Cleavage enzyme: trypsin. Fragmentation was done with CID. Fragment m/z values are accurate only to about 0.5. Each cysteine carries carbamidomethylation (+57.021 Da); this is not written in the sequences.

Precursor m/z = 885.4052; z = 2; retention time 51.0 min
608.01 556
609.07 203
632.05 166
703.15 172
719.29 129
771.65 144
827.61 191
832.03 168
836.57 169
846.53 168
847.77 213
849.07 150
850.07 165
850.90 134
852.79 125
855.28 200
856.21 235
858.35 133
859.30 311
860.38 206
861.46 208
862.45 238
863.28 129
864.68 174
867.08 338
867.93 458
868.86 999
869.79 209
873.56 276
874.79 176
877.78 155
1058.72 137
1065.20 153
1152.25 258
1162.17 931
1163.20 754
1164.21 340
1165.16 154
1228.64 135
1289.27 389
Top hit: RWECTEFESRDVR (confidence 0.60)
Identified fragments: 862.45 (b6), 632.05 (b4 or y5), 863.28 (b6 M+1)